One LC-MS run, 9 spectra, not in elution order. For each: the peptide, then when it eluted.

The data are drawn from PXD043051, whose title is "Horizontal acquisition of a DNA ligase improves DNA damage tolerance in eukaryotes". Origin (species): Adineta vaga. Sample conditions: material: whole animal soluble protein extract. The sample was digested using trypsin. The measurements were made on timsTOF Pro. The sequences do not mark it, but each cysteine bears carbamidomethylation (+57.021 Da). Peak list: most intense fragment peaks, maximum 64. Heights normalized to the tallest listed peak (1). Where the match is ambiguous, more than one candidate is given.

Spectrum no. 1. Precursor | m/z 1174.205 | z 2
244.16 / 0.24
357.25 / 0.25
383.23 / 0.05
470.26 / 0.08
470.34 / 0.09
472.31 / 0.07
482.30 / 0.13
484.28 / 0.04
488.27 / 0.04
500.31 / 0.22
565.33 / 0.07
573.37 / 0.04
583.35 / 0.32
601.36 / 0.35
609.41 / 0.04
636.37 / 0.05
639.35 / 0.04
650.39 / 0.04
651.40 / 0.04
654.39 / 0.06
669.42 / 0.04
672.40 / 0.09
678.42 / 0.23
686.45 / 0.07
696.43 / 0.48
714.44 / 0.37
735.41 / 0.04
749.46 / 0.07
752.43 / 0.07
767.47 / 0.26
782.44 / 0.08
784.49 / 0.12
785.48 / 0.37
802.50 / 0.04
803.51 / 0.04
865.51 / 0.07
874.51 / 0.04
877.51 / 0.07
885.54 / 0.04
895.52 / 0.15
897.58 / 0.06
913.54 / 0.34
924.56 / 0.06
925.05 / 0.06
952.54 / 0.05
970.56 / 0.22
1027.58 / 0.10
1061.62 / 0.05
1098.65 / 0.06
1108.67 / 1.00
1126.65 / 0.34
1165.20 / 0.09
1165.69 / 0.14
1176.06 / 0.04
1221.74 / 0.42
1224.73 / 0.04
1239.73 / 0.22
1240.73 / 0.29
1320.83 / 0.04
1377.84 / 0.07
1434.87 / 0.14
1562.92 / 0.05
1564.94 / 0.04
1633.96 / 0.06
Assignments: 244.16 = y2, 357.25 = y3, 383.23 = b4-H2O, 470.34 = y4, 472.31 = a5, 482.30 = b5-H2O, 500.31 = b5, 583.35 = b6-H2O, 601.36 = b6, 639.35 = internal-PNINSL, 686.45 = a7, 696.43 = b7-H2O, 714.44 = b7, 767.47 = b8-H2O, 784.49 = y7, 785.48 = b8, 865.51 = y17-NH3 2+, 885.54 = a9, 895.52 = b9-H2O, 897.58 = y8, 913.54 = b9, 924.56 = y18 2+, 952.54 = b10-H2O, 970.56 = b10, 1027.58 = b11, 1098.65 = a12, 1108.67 = y10, 1126.65 = b12, 1165.20 = p-H2O 2+, 1165.69 = p-NH3 2+, 1221.74 = y11, 1239.73 = b13, 1240.73 = b13 isotope, 1320.83 = y12, 1377.84 = y13, 1434.87 = y14, 1562.92 = y15, 1633.96 = y16
Suggested sequence: LLSSVTIAQGGVLPNINSLLLPK - confident
tR = 94.8 min

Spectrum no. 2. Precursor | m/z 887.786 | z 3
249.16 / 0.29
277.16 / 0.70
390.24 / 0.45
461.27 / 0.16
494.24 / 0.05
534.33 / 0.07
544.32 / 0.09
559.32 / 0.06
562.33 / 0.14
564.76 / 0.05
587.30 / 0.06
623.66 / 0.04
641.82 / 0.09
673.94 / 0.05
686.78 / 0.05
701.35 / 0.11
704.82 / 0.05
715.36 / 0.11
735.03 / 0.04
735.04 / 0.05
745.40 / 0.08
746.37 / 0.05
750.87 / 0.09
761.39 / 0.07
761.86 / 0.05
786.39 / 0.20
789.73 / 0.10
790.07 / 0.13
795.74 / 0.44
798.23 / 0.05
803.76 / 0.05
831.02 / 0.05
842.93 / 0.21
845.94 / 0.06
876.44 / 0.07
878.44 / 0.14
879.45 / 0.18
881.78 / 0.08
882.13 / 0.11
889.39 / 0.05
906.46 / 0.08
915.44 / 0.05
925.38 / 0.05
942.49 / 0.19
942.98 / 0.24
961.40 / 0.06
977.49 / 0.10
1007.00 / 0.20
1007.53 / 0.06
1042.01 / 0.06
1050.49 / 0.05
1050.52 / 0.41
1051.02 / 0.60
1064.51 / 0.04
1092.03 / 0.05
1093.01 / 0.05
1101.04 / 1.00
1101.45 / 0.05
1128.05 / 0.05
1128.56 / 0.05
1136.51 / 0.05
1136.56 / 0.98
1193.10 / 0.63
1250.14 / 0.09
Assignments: 249.16 = a2, 277.16 = b2, 390.24 = b3, 461.27 = b4, 544.32 = b5-H2O, 559.32 = y5, 562.33 = b5, 641.82 = y10 2+, 715.36 = y11 2+, 745.40 = y6, 750.87 = y12 2+, 786.39 = y13 2+, 795.74 = y21 3+, 842.93 = y14 2+, 878.44 = y15 2+, 881.78 = p-H2O 3+, 906.46 = b8, 942.49 = y16 2+, 977.49 = b9, 1007.00 = y17 2+, 1042.01 = y18-NH3 2+, 1050.52 = y18 2+, 1051.02 = y18 2+ isotope, 1092.03 = y19-H2O 2+, 1101.04 = y19 2+, 1128.05 = y20-NH3 2+, 1136.56 = y20 2+, 1193.10 = y21 2+
Suggested sequence: YLIATSEQAIAAFHRDEWLAAER - confident
tR = 72.6 min

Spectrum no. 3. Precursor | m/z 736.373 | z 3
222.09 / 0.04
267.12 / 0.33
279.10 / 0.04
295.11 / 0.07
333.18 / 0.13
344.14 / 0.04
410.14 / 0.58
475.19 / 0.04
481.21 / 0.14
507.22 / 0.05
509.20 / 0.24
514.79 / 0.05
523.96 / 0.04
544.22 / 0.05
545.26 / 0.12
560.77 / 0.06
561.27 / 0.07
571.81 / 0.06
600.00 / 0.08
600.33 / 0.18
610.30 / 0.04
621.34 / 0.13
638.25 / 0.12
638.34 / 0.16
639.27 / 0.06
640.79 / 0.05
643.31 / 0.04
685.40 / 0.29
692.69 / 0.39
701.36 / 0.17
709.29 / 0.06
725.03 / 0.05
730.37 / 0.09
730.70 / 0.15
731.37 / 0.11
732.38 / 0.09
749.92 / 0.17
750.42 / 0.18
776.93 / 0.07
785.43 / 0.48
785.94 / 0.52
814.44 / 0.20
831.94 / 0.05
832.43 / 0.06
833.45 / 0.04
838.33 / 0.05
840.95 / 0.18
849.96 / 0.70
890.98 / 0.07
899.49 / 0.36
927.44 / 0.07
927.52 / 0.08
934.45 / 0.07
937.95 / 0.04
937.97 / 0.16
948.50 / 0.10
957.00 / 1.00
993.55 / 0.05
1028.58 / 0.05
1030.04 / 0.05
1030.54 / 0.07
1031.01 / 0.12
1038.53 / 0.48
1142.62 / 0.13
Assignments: 267.12 = a2, 279.10 = internal-YD, 295.11 = b2, 333.18 = y3, 344.14 = internal-DVE, 410.14 = b3, 481.21 = a4, 509.20 = b4, 514.79 = y9 2+, 545.26 = y5, 571.81 = y10 2+, 600.00 = y16 3+, 621.34 = y11 2+, 638.25 = b5, 638.34 = y17 3+, 640.79 = b11 2+, 685.40 = y12 2+, 692.69 = y18 3+, 701.36 = y6, 709.29 = b6, 730.37 = p-H2O 3+, 730.70 = p-NH3 3+, 749.92 = y13 2+, 750.42 = y13 2+ isotope, 776.93 = y14-NH3 2+, 785.43 = y14 2+, 785.94 = y14 2+ isotope, 814.44 = y7, 838.33 = b7, 840.95 = y15-H2O 2+, 849.96 = y15 2+, 890.98 = y16-NH3 2+, 899.49 = y16 2+, 927.52 = y8, 937.97 = b16 2+, 948.50 = y17-NH3 2+, 957.00 = y17 2+, 1028.58 = y9, 1031.01 = b18 2+, 1038.53 = y18 2+, 1142.62 = y10
Suggested sequence: MYDVEAEKVNTLIRPDGEK - confident
tR = 48.7 min

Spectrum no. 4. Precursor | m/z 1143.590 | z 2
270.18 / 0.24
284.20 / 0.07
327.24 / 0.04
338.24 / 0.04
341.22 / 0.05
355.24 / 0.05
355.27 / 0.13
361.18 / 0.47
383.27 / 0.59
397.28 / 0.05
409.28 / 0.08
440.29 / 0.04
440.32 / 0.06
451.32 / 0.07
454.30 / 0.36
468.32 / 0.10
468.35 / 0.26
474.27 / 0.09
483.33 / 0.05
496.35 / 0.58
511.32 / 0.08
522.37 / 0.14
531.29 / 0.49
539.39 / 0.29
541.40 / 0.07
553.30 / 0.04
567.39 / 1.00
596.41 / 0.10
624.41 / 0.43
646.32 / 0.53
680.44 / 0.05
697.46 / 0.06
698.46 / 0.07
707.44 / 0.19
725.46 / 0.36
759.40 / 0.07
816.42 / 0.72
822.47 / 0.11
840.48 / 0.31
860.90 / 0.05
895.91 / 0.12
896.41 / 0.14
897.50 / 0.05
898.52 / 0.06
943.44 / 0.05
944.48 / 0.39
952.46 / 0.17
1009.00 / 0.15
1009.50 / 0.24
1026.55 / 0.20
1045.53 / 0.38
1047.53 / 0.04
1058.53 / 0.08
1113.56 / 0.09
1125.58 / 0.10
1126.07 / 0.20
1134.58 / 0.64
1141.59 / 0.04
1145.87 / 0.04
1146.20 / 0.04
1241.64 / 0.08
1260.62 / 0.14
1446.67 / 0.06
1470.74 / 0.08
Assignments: 270.18 = b3, 355.24 = internal-LLAG, 355.27 = a4, 361.18 = y3, 383.27 = b4, 397.28 = internal-VLLA, 468.35 = a5, 474.27 = y4, 496.35 = b5, 531.29 = y5, 539.39 = a6, 567.39 = b6, 596.41 = a7, 624.41 = b7, 646.32 = y6, 697.46 = a8, 707.44 = b8-H2O, 725.46 = b8, 759.40 = y7, 816.42 = y8, 822.47 = b9-H2O, 840.48 = b9, 895.91 = y18 2+, 896.41 = y18 2+ isotope, 897.50 = b10, 943.44 = y19-H2O 2+, 944.48 = y9, 952.46 = y19 2+, 1009.00 = y20 2+, 1009.50 = y20 2+ isotope, 1026.55 = b11, 1045.53 = y10, 1058.53 = y21 2+, 1134.58 = p-H2O 2+, 1241.64 = b13, 1260.62 = y12, 1446.67 = y14, 1470.74 = b15
Suggested sequence: GLVLLAGTDGENTTQGLDGLGER - confident
tR = 74.6 min

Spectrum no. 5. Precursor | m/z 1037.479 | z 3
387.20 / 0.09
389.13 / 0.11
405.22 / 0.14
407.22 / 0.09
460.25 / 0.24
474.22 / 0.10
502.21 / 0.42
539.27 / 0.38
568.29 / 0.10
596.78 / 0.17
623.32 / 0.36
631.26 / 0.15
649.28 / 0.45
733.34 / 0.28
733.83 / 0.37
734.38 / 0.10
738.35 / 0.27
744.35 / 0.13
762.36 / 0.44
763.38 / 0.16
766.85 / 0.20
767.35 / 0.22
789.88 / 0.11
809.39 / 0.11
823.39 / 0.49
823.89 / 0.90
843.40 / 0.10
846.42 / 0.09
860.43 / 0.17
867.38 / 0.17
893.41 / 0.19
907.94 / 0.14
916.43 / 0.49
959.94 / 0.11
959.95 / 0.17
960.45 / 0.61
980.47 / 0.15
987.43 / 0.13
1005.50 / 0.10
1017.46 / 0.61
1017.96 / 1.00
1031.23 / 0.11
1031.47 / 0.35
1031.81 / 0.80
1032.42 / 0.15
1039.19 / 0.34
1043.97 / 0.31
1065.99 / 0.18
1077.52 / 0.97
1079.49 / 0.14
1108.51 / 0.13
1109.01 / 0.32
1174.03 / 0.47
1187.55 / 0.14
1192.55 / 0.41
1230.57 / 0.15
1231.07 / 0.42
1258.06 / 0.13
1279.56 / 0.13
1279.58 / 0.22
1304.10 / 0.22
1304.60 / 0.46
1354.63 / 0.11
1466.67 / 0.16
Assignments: 387.20 = b3-H2O, 405.22 = b3, 460.25 = y4, 539.27 = y9 2+, 596.78 = y10 2+, 623.32 = y5, 733.34 = y12 2+, 738.35 = y6, 766.85 = b13 2+, 767.35 = b13 2+ isotope, 789.88 = y13 2+, 823.39 = b14 2+, 823.89 = b14 2+ isotope, 846.42 = y14 2+, 867.38 = y7, 916.43 = b15 2+, 959.95 = b16 2+, 980.47 = y8, 1017.46 = b17 2+, 1017.96 = b17 2+ isotope, 1031.47 = p-H2O 3+, 1031.81 = p-NH3 3+, 1065.99 = b18 2+, 1077.52 = y9, 1192.55 = y10, 1279.58 = y11, 1304.60 = b11, 1354.63 = b23 2+
Suggested sequence: FKEPPPYGPMCDLLWSDPLEDYGVER - confident
tR = 90.8 min

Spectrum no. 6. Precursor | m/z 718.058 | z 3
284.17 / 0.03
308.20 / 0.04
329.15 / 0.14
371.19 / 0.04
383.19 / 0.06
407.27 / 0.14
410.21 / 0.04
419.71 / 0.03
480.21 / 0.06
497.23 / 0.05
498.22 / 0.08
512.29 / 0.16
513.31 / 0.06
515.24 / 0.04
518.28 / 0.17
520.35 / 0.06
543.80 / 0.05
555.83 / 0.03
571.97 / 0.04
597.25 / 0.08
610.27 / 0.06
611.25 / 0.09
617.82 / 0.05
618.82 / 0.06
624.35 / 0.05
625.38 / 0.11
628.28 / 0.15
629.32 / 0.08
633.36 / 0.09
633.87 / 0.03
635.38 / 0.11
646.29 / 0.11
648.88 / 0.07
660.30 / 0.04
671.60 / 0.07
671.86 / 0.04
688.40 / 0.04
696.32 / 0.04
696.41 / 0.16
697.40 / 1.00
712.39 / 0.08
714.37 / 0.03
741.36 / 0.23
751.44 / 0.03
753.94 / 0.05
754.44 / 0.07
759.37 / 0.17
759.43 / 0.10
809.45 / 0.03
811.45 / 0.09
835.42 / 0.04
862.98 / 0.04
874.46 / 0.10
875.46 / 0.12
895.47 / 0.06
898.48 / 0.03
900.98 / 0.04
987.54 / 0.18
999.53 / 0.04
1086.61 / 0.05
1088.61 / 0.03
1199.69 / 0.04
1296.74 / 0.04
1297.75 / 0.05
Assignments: 284.17 = y2, 308.20 = internal-IPP, 329.15 = b3, 407.27 = internal-PPLV, 410.21 = b4-H2O, 497.23 = b5-H2O, 498.22 = b5-NH3, 515.24 = b5, 518.28 = y4, 520.35 = internal-PPLVL, 543.80 = y9 2+, 628.28 = b6-H2O, 629.32 = y5-NH3, 635.38 = internal-PPLVLD, 646.29 = b6, 648.88 = y11 2+, 688.40 = y12-H2O 2+, 697.40 = y12 2+, 712.39 = p-NH3 3+, 741.36 = b7-H2O, 753.94 = y13 2+, 754.44 = y13 2+ isotope, 759.37 = b7, 759.43 = y6, 862.98 = y15 2+, 874.46 = y7, 987.54 = y8, 1086.61 = y9, 1199.69 = y10, 1296.74 = y11, 1297.75 = y11 isotope
Suggested sequence: QEAVSMIPPLVLDIQPHHK - confident
tR = 72.0 min

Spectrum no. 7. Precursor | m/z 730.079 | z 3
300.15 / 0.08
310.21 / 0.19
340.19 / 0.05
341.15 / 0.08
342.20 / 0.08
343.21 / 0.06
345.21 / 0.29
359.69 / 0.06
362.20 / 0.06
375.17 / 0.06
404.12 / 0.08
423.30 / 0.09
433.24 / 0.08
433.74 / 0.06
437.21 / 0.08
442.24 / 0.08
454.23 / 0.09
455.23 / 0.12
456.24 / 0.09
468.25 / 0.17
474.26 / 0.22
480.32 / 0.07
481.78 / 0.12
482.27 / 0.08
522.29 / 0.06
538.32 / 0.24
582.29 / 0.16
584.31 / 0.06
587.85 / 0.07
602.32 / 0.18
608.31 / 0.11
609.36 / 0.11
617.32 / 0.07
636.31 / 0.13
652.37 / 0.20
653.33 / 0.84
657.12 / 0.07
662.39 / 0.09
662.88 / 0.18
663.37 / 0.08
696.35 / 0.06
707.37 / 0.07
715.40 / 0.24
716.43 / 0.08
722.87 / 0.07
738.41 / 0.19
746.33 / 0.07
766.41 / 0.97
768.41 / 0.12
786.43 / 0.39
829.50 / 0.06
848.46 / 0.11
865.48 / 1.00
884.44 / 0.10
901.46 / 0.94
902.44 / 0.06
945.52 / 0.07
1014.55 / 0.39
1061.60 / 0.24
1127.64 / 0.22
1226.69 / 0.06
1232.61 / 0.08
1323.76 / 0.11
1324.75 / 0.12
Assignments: 300.15 = internal-LDA, 310.21 = internal-IVP, 340.19 = internal-PEI, 341.15 = b3, 342.20 = internal-LLD, 345.21 = y3, 423.30 = internal-PVLL, 437.21 = b4-NH3, 442.24 = y8-H2O 2+, 454.23 = b4, 456.24 = y4-H2O, 468.25 = internal-PEIQ, 474.26 = y4, 538.32 = internal-PVLLD, 582.29 = b5, 584.31 = y5-H2O, 602.32 = y5, 609.36 = internal-PVLLDA, 636.31 = b6-NH3, 652.37 = internal-PEIQAI, 653.33 = b6, 715.40 = y6, 738.41 = a7, 766.41 = b7, 786.43 = y7, 848.46 = b8-NH3, 865.48 = b8, 884.44 = y8-NH3, 901.46 = y8, 1014.55 = y9, 1061.60 = b10, 1127.64 = y10, 1226.69 = y11, 1323.76 = y12, 1324.75 = y12 isotope
Suggested sequence: NPEIQAIVPVLLDALQEPTK - confident
tR = 97.2 min

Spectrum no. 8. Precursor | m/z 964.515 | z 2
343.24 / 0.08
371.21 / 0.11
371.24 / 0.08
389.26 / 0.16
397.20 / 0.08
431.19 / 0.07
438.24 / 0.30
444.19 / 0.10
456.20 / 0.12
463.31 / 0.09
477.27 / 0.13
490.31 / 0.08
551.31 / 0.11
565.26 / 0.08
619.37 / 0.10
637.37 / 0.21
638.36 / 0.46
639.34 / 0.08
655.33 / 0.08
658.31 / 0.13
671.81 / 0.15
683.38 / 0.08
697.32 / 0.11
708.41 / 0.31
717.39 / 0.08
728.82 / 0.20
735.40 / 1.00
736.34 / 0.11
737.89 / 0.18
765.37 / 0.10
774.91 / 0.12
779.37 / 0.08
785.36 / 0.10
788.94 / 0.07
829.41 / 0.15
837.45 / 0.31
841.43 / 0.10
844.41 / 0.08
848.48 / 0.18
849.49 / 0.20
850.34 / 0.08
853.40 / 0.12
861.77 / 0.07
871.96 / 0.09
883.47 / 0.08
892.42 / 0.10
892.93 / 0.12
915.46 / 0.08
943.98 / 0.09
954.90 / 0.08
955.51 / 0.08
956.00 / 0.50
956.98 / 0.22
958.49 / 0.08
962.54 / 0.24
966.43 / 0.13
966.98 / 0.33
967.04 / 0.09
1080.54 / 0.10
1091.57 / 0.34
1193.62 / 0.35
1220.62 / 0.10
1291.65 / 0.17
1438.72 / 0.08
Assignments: 371.24 = b3-H2O, 389.26 = b3, 438.24 = y4, 490.31 = b4, 551.31 = y5, 619.37 = b5-H2O, 637.37 = b5, 638.36 = y6, 708.41 = b6, 717.39 = y7-H2O, 735.40 = y7, 837.45 = b7, 848.48 = y8, 955.51 = p-H2O 2+, 956.00 = p-NH3 2+, 962.54 = y9, 1080.54 = b9, 1091.57 = y10, 1193.62 = b10, 1220.62 = y11, 1291.65 = y12, 1438.72 = y13
Suggested sequence: KIFTFAEENLPSLGYAK - confident
tR = 69.1 min

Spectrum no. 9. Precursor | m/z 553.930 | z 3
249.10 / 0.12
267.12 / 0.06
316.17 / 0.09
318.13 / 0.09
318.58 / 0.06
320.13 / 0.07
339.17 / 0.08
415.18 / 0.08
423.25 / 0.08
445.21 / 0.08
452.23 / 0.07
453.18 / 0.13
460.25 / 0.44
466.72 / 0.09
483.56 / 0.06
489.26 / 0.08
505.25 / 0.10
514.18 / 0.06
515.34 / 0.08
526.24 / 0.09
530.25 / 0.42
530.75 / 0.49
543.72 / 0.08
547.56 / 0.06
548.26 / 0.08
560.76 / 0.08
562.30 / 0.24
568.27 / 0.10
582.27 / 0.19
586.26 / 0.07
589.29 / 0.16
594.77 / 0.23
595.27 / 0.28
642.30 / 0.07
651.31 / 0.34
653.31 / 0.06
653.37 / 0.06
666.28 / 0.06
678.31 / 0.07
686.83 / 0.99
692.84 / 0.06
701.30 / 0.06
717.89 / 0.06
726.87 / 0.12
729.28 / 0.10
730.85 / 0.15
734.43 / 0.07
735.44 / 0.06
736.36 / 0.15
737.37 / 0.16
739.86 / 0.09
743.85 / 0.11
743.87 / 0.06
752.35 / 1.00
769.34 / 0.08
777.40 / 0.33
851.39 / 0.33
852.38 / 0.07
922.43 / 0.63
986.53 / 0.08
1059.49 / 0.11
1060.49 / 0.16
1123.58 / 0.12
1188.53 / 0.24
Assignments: 415.18 = internal-EGVE, 445.21 = internal-MAIE, 453.18 = internal-EHAD, 460.25 = y4, 530.25 = y9 2+, 530.75 = y9 2+ isotope, 548.26 = p-NH3 3+, 594.77 = y10 2+, 595.27 = y10 2+ isotope, 651.31 = y11 2+, 678.31 = y12-NH3 2+, 686.83 = y12 2+, 736.36 = y6, 752.35 = y13 2+, 851.39 = y7, 922.43 = y8, 1059.49 = y9, 1188.53 = y10
Suggested sequence: GVMAIEHADFEGVER - confident
tR = 47.6 min